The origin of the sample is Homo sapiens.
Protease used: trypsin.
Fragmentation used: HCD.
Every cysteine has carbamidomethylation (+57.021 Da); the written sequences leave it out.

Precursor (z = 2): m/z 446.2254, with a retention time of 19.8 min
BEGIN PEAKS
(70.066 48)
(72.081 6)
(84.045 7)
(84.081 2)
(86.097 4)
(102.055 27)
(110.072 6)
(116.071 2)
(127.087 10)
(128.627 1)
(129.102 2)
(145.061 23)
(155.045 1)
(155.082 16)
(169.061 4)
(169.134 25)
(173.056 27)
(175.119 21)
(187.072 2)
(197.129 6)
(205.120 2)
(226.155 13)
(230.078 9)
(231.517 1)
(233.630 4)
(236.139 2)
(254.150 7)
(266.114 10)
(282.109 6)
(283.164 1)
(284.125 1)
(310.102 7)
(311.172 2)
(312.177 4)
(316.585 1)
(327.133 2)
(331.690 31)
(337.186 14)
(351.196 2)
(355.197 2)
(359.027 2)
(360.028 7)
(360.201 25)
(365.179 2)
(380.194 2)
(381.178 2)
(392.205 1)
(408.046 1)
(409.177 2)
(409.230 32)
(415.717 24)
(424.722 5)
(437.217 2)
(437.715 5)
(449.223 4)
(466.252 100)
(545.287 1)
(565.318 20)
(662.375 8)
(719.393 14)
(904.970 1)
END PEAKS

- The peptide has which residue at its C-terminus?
  Arginine, symbol R.

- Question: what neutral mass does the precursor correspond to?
  M = (m/z − 1.00728) × 2 = 890.436 Da.

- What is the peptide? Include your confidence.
  [+43.0058]-EGPVGPHR, probability 99%

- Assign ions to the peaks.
  466.25 (y4), 70.07 (imm. P), 409.23 (y3), 331.69 (y6(2+)), 102.06 (imm. E), 173.06 (b1), 360.20 (y7(2+)), 169.13 (internal PV-CO), 145.06 (a1), 175.12 (y1), 565.32 (y5), 155.08 (internal GP), 719.39 (y7), 127.09 (internal GP-CO), 230.08 (b2), 662.38 (y6), 84.05 (imm. E-H2O), 254.15 (internal GPV), 72.08 (imm. V), 197.13 (internal PV), 110.07 (imm. H), 437.72 (precursor-NH3(2+)), 312.18 (y2), 449.22 (y4-NH3), 233.63 (y4(2+)), 311.17 (internal GPVG), 327.13 (b3), 437.22 (precursor-H2O(2+)), 283.16 (y5(2+)), 392.21 (y3-NH3)